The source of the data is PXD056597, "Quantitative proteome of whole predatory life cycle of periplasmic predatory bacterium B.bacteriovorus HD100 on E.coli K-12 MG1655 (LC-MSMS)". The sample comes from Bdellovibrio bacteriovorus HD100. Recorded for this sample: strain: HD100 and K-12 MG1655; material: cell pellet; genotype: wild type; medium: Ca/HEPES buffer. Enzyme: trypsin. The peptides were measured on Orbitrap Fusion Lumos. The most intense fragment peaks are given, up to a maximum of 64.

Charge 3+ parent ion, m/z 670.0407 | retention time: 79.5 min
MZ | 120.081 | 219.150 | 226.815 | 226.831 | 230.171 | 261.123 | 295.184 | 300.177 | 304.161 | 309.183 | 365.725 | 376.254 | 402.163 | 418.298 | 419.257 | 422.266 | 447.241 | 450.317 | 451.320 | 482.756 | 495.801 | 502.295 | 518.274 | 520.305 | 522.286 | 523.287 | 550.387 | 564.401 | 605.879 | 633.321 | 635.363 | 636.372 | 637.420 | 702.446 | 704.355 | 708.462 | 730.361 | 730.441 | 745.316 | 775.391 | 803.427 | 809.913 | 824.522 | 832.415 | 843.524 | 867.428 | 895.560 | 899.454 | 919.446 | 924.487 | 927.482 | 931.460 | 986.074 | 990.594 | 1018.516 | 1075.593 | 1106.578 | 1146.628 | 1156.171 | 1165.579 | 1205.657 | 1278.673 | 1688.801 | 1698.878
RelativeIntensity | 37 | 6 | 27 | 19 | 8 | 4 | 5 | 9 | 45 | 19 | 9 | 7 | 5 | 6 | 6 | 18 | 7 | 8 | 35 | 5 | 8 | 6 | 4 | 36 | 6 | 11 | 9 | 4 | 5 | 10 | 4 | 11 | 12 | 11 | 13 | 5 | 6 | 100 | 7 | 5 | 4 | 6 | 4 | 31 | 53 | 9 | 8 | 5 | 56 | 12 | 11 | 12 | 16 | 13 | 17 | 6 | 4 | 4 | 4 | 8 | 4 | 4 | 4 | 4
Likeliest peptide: [+304.2071]-NTPIIFVSGAATIDER
Reliability: 99%
PTMs: a TMTpro tag on the N-terminus
Formula: C83[13C]7H147N21[15N]2O28
Monoisotopic mass: 2007.0961 Da
Matched intensity: 53%
Cleavages seen: 11 of 15
Protein match: Two-component response regulator (Bd0233, Q6MR66)
Species: Bdellovibrio bacteriovorus
Residues whose order the peaks leave open: P3-I4, T12-D14, E15-R16
Explained peaks:
730.441: b4
919.446: y9
843.524: b5
304.161: y2
120.081: immonium F
520.305: b2
832.415: y8
1018.516: y10
990.594: b6
704.355: y6
702.446: a4
633.321: y5
1165.579: y11
502.295: b2-H2O
419.257: b1
775.391: y7
402.163: y3-NH3
1278.673: y12